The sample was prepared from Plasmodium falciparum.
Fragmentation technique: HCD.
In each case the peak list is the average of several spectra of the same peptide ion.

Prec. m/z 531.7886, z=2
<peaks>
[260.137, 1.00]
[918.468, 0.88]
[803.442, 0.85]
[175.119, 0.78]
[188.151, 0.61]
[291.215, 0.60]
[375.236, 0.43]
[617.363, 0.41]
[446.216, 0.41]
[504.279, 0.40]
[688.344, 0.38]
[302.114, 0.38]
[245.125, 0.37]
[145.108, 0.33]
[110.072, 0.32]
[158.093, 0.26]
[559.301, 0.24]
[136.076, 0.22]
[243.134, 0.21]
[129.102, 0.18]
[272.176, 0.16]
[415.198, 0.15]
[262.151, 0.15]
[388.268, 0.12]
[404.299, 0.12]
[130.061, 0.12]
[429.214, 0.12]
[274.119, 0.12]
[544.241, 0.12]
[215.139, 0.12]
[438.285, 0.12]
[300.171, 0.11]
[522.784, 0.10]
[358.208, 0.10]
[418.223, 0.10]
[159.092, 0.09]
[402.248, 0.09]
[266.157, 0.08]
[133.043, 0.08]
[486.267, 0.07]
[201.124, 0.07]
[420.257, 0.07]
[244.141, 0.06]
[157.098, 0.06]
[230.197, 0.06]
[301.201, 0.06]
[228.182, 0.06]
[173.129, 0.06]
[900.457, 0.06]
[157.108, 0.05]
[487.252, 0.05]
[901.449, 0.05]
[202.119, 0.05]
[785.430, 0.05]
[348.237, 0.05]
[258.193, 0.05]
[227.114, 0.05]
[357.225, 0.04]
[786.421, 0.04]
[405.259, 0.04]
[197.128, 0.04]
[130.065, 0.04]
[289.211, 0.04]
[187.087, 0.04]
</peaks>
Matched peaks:
* 260.14 = b1+
* 803.44 = y6+
* 175.12 = y1+
* 375.24 = y3+
* 617.36 = y5+
* 446.22 = b2+
* 504.28 = y4+
* 688.34 = b4+
* 245.13 = y2-NH3+
* 145.11 = cleaved tag
* 158.09 = y1-NH3+
* 559.30 = b3+
* 243.13 = internal IE
* 272.18 = internal WI-CO
* 262.15 = y2+
* 429.21 = internal WIE
* 215.14 = internal IE-CO
* 300.17 = internal WI
* 522.78 = p-H2O++
* 358.21 = y3-NH3+
* 418.22 = a2+
* 159.09 = imm(W)
* 486.27 = y4-H2O+
* 201.12 = internal IS
* 244.14 = y2-H2O+
* 173.13 = internal IS-CO
* 157.11 = y1-H2O+
* 487.25 = y4-NH3+
* 785.43 = y6-H2O+
* 357.23 = y3-H2O+
* 786.42 = y6-NH3+
Best hit: [iTRAQ4plex]-DWIEISR
Posterior probability: 0.99
Also possible: nothing close
Modified residues: an iTRAQ 4-plex tag on the N-terminus
Bond coverage: 6 of 6
Source protein: Ubiquitin carboxyl-terminal hydrolase UCH54 (UCH54, Q8IIJ6)
Residues: 299-305
Taxon: Plasmodium falciparum
Order not fixed by the main ion series: none